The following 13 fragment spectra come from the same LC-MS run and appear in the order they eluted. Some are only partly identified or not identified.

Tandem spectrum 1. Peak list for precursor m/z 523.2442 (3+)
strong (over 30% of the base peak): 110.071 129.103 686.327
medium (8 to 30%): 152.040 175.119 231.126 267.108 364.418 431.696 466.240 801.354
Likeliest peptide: KHEKDEN[Deamidated]GYYQR
Confidence: 75%
Identified fragments:
m/z 110.071: immonium H
m/z 175.119: y1
m/z 267.108: internal HE
m/z 466.240: y3
m/z 686.327: y5
m/z 801.354: y6

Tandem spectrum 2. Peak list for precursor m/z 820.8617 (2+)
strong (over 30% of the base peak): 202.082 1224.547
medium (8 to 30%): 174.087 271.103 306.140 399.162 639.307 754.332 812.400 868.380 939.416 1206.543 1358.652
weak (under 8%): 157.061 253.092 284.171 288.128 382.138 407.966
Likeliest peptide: NSSQPSTANN[Deamidated]GSNSFK
Confidence: 90%
Identified fragments:
m/z 174.087: a2
m/z 202.082: b2
m/z 271.103: b3-H2O
m/z 399.162: b4-H2O
m/z 639.307: y6
m/z 754.332: y7
m/z 868.380: y8
m/z 939.416: y9
m/z 1206.543: y12-H2O
m/z 1224.547: y12

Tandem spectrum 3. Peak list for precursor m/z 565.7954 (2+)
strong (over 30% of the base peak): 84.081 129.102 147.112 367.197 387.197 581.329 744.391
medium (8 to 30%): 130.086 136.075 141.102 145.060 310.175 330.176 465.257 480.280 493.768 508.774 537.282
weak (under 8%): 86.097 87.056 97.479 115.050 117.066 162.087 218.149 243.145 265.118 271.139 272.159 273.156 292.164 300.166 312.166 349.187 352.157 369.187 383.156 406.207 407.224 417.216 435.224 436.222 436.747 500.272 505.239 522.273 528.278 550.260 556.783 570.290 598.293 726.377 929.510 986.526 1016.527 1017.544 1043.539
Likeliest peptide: SGK[GG]YTLGYK
Confidence: 90%
Identified fragments:
m/z 84.081: immonium K-NH3
m/z 86.097: immonium L/I
m/z 117.066: a2
m/z 129.102: y1-H2O
m/z 130.086: y1-NH3
m/z 136.075: immonium Y
m/z 145.060: b2
m/z 147.112: y1
m/z 265.118: internal YT
m/z 272.159: internal TLG
m/z 292.164: y2-H2O
m/z 300.166: internal GK[GG]
m/z 310.175: y2
m/z 349.187: y3-H2O
m/z 367.197: y3
m/z 369.187: b3-H2O
m/z 387.197: b3
m/z 406.207: internal K[GG]Y
m/z 435.224: internal YTLG
m/z 480.280: y4
m/z 493.768: y7^2
m/z 522.273: y8^2
m/z 550.260: b4
m/z 556.783: prec-H2O^2
m/z 581.329: y5
m/z 726.377: y6-H2O
m/z 744.391: y6
m/z 986.526: y7
m/z 1043.539: y8

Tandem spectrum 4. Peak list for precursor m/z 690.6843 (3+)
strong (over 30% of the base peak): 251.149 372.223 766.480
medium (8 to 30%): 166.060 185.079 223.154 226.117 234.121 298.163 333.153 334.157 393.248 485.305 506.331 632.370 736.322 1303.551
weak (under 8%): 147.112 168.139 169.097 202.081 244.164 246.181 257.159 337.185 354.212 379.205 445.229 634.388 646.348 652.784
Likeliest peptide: LHQESEHANEQPAIIPQK selected as M+1
Confidence: 90%
Identified fragments:
m/z 147.112: y1
m/z 169.097: internal PA
m/z 223.154: a2
m/z 226.117: internal QP
m/z 251.149: b2
m/z 257.159: y2-H2O
m/z 354.212: y3-H2O
m/z 372.223: y3
m/z 379.205: b3
m/z 485.305: y4
m/z 736.322: b13^2
m/z 766.480: y7
m/z 1303.551: b11

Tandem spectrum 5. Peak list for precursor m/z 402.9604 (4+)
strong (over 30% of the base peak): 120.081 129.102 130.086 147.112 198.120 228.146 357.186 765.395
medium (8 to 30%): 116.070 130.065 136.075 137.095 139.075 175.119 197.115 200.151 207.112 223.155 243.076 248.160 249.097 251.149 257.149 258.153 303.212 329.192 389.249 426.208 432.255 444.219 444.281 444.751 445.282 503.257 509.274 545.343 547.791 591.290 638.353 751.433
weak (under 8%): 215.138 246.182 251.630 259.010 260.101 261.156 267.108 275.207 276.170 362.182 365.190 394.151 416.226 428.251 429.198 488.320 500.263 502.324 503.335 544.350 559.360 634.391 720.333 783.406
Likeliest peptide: RAESFEHLESFKK selected as M+1
Confidence: 99%
Identified fragments:
m/z 120.081: immonium F
m/z 129.102: y1-H2O
m/z 130.086: y1-NH3
m/z 147.112: y1
m/z 200.151: a2
m/z 228.146: b2
m/z 249.097: internal EH-H2O
m/z 251.149: y6^3
m/z 267.108: internal EH
m/z 275.207: y2
m/z 276.170: internal FK
m/z 329.192: a3
m/z 357.186: b3
m/z 416.226: a4
m/z 426.208: b4-H2O
m/z 429.198: b7^2
m/z 444.219: b4
m/z 444.751: y7^2
m/z 500.263: y8-H2O^2
m/z 509.274: y8^2
m/z 591.290: b5
m/z 638.353: y5
m/z 720.333: b6
m/z 751.433: y6

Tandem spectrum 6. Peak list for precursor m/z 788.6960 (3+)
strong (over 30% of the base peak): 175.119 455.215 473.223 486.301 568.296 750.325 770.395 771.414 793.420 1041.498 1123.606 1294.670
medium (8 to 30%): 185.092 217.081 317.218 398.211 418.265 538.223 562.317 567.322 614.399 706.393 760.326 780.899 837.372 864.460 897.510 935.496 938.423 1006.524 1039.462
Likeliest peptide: EPYPDTTSSYSEAAAPEYTKR selected as M+1
Confidence: 90%
Identified fragments:
m/z 175.119: y1
m/z 567.322: y4
m/z 568.296: y10^2
m/z 793.420: y6
m/z 864.460: y7
m/z 935.496: y8
m/z 1006.524: y9

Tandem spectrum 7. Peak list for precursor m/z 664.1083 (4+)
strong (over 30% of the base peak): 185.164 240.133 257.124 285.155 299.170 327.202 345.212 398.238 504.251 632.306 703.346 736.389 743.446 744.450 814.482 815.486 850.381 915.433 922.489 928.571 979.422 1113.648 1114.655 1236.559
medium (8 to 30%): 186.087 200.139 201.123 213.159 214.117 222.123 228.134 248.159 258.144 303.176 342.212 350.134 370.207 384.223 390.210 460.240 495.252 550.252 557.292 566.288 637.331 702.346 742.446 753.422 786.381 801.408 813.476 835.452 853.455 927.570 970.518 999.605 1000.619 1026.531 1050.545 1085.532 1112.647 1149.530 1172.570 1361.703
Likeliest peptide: EKYDAIVKPTTDKLQSVYIDPTK selected as M+1
Confidence: 90%
Identified fragments:
m/z 240.133: b2-H2O
m/z 248.159: y2
m/z 258.144: b2
m/z 327.202: y3-H2O
m/z 345.212: y3
m/z 460.240: y4
m/z 702.346: b6-H2O
m/z 703.346: b6-H2O isotope
m/z 736.389: y6
m/z 801.408: b7-H2O
m/z 835.452: y7
m/z 853.455: y15^2
m/z 922.489: y8
m/z 1050.545: y9
m/z 1361.703: b12

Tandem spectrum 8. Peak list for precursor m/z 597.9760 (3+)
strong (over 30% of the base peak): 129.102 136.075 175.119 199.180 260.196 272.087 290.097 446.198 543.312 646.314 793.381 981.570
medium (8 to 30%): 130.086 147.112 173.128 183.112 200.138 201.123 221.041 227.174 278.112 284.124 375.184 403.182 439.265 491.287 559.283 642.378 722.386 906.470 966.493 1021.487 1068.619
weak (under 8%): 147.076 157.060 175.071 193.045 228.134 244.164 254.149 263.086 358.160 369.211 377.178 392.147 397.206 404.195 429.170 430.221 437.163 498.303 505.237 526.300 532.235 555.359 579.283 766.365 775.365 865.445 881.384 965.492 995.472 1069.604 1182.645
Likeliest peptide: ILC[Methylthio]AYNSPK[GG]VPADIK
Confidence: 90%
Identified fragments:
m/z 129.102: y1-H2O
m/z 130.086: y1-NH3
m/z 136.075: immonium Y
m/z 147.112: y1
m/z 199.180: a2
m/z 227.174: b2
m/z 260.196: y2
m/z 284.124: internal PAD
m/z 358.160: b3-H2O
m/z 397.206: internal PADI
m/z 439.265: internal PK[GG]V
m/z 491.287: y8^2
m/z 526.300: internal SPK[GG]V
m/z 543.312: y5
m/z 642.378: y6
m/z 981.570: y8
m/z 1182.645: y10

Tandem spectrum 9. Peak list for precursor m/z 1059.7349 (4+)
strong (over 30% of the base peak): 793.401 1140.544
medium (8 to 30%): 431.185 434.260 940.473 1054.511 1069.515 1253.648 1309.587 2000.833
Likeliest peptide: STNQSNENDQSSLSQHNEKPGSAQFEHIAEFPFDSTVK selected as M+1
Confidence: 45%
Other possibilities: STNQSNENDQSSLSQHNEKPGSAQ[Deamidated]FEHIAEFPFDSTVK, probability 5%
Either deamidation, or the instrument picked a heavier isotope.
Identified fragments, assuming the first:
m/z 431.185: b4
m/z 434.260: y4
m/z 793.401: y7
m/z 940.473: y8
m/z 1069.515: y9
m/z 1140.544: y10
m/z 1253.648: y11
m/z 2000.833: b18

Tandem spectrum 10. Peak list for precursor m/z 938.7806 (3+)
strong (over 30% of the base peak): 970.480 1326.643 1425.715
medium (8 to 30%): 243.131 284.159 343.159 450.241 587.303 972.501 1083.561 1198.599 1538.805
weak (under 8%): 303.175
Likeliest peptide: STLEENEEEDVLVQDIPNTAHFQR selected as M+1
Confidence: 90%
Identified fragments:
m/z 243.131: internal LE
m/z 284.159: b3-H2O
m/z 303.175: y2
m/z 343.159: internal VQD
m/z 450.241: y3
m/z 587.303: y4
m/z 970.480: y8
m/z 1083.561: y9
m/z 1198.599: y10
m/z 1326.643: y11
m/z 1425.715: y12
m/z 1538.805: y13

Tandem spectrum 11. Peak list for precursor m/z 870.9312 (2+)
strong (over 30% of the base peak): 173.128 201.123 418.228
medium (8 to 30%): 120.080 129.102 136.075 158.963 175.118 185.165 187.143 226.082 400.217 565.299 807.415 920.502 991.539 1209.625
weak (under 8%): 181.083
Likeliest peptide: SIENSSMALELFPSSK selected as M+1
Confidence: 90%
Identified fragments:
m/z 120.080: immonium F
m/z 129.102: y1-H2O
m/z 173.128: a2
m/z 201.123: b2
m/z 400.217: y4-H2O
m/z 418.228: y4
m/z 565.299: y5
m/z 807.415: y7
m/z 920.502: y8
m/z 991.539: y9
m/z 1209.625: y11

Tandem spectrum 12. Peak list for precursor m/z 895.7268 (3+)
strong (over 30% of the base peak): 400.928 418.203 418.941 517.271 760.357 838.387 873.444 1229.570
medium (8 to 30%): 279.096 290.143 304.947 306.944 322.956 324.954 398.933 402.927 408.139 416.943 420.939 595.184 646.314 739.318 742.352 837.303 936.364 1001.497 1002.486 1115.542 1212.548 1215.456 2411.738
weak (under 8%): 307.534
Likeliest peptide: T[Phospho]PSNDELVYDELNNQINEVQDR
Confidence: 75%
Other possibilities: TPS[Phospho]NDELVYDELNNQINEVQDR, probability 20%
The fragments leave the site open.
Identified fragments, assuming the first:
m/z 279.096: internal YD
m/z 290.143: y2
m/z 408.139: internal YDE
m/z 418.203: y3
m/z 517.271: y4
m/z 595.184: b5
m/z 646.314: y5
m/z 739.318: b7-H3PO4
m/z 742.352: y6-H2O
m/z 760.357: y6
m/z 837.303: b7
m/z 838.387: b8-H3PO4
m/z 873.444: y7
m/z 936.364: b8
m/z 1001.497: y8
m/z 1115.542: y9
m/z 1212.548: y10-NH3
m/z 1229.570: y10

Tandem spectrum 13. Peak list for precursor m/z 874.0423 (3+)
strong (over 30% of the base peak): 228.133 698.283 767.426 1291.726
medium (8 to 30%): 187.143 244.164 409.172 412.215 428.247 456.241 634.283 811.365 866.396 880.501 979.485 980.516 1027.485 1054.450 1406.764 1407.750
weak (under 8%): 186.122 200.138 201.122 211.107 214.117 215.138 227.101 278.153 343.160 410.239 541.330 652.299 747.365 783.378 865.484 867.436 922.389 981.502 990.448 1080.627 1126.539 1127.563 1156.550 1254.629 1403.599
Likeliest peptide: VAAN[Deamidated]GHTVDIFAGC[Methylthio]YDQIGM[Oxidation]SEMK
Confidence: 75%
Other possibilities: VAAN[Deamidated]GHTVDIFAGC[Methylthio]YDQIGMSEM[Oxidation]K, probability 5%
The fragments leave the site open.
Identified fragments, assuming the first:
m/z 278.153: y2
m/z 634.283: b7-H2O
m/z 652.299: b7
m/z 698.283: y6
m/z 747.365: y7-CH4SO
m/z 811.365: y7
m/z 866.396: b9
m/z 922.389: y8-NH3
m/z 979.485: b10
m/z 990.448: y9-CH4SO
m/z 1054.450: y9
m/z 1126.539: b11
m/z 1403.599: b14

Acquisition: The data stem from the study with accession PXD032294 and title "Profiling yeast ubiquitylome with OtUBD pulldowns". The sample was taken from Saccharomyces cerevisiae. The sample: material: whole cell lysate, affinity pulldown eluate; medium: YPD; time: mid-exponential phase. Digest: trypsin. Acquired on Q Exactive.